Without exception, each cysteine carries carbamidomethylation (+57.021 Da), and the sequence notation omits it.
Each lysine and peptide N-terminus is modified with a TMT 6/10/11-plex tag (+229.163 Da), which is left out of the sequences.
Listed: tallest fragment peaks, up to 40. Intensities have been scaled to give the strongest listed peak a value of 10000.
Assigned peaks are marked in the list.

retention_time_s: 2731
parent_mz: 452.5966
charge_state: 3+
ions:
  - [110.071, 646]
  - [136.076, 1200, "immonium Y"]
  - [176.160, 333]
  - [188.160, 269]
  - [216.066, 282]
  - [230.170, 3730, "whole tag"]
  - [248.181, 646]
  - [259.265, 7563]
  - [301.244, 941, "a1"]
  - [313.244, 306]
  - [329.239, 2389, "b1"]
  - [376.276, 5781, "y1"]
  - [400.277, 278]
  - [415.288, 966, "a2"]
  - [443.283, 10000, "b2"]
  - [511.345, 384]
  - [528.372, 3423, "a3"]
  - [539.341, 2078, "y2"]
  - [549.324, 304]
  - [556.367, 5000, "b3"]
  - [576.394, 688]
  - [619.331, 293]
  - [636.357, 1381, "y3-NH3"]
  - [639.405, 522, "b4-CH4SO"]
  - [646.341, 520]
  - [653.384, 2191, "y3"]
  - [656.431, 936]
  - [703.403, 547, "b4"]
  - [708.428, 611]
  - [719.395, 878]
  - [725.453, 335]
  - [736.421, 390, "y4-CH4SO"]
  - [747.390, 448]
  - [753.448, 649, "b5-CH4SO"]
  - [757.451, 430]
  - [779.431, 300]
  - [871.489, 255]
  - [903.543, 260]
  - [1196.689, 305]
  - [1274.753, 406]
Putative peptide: VNIM[Oxidation]NYK, 99%
Modified residues: oxidation on M4 | Precursor mass error: -0.4 ppm | Matched intensity: 70% | Cleavages seen: 6 of 6 | Protein match: Large ribosomal subunit protein uL23 (rplW, P42924) | Position in protein: 54-60 | Species: Bacillus subtilis | Stretches of unproven order: none

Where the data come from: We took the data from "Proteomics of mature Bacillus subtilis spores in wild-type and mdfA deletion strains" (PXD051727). The biological source of the sample is Bacillus subtilis PY79. Recorded for this sample: strain: PY79; material: mature spores; extract: high pH reversed-phase peptide fraction; fraction: 5. Protease: trypsin. The spectra were recorded on Orbitrap Fusion.